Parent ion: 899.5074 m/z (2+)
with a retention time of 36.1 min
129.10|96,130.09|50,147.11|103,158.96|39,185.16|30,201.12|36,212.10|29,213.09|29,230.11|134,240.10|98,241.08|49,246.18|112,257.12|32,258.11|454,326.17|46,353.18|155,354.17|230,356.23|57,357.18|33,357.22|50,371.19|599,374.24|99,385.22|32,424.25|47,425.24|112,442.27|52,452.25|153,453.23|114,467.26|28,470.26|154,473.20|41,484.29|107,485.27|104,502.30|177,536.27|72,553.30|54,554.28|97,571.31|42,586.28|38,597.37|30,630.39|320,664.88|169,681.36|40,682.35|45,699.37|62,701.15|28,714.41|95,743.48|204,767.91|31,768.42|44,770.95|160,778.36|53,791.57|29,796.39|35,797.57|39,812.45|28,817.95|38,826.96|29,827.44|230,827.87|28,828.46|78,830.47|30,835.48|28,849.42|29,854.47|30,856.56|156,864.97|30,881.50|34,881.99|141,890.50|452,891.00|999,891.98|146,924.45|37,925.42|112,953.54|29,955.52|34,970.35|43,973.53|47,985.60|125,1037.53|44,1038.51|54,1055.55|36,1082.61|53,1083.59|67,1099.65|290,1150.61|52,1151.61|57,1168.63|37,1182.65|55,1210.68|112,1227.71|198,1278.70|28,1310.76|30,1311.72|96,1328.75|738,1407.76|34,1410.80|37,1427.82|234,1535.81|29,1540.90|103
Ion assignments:
* 147.11 = y1 +K
* 246.18 = y2 +V
* 374.24 = y3 +Q
* 502.30 = y4 +Q
* 630.39 = y5 +K
* 743.48 = y6 +L
* 856.56 = y7 +L
* 985.60 = y8 +E
* 1099.65 = y9 +N
* 1227.71 = y10 +Q
* 1328.75 = y11 +T
* 664.88 = y11++
* 1427.82 = y12 +V
* 714.41 = y12++
* 1540.90 = y13 +L
* 770.95 = y13++
* 835.48 = y14++ +E
* 258.11 = b2 +QE
* 371.19 = b3 +L
* 470.26 = b4 +V
* 571.31 = b5 +T
* 699.37 = b6 +Q
* 1168.63 = b10
* 129.10 = y1-H2O
* 130.09 = y1-NH3
* 356.23 = y3-H2O
* 357.22 = y3-NH3
* 484.29 = y4-H2O
* 485.27 = y4-NH3
* 1082.61 = y9-NH3
* 1210.68 = y10-NH3
* 1311.72 = y11-NH3
* 1410.80 = y12-NH3
* 826.96 = y14-NH3++
* 240.10 = b2-H2O
* 241.08 = b2-NH3
* 353.18 = b3-H2O
* 354.17 = b3-NH3
* 452.25 = b4-H2O
* 453.23 = b4-NH3
* 553.30 = b5-H2O
* 554.28 = b5-NH3
* 681.36 = b6-H2O
* 796.39 = b7-NH3
* 924.45 = b8-H2O
* 925.42 = b8-NH3
* 1037.53 = b9-H2O
* 1038.51 = b9-NH3
* 1150.61 = b10-H2O
* 1278.70 = b11-H2O
* 1535.81 = b13-NH3
* 767.91 = b13-H2O++
* 230.11 = a2
* 442.27 = a4
* 890.50 = p-H2O++
* 891.00 = p-NH3++
* 201.12 = int(VT)
* 257.12 = int(QQ)
* 357.18 = int(NEL)
* 385.22 = int(KQQ)
* 473.20 = int(TQNE)
* 768.42 = b13-H2O++ 13C
* 1151.61 = b10-H2O 13C
Assignment: QELVTQNELLKQQVK
Match confidence: very high
Runners-up: -
Modifications: none | Formula: C78H136N22O26 | Calculated mass: 1796.9996 Da | Error: +0.4 ppm | Matched intensity: 82% | Backbone bonds with an ion: 14 of 14 | Taxon: Homo sapiens | Observed mass: 1797.000 Da | Order not shown by the fragments: none

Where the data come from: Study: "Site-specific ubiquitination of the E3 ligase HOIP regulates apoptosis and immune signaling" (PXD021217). Species of origin: Homo sapiens. The sample: strain: HEK293T; material: cells; extract: GST-linear TUBE pulldown, in-gel tryptic digest. Proteins were subjected to digestion with trypsin. Instrument: Q Exactive, HCD.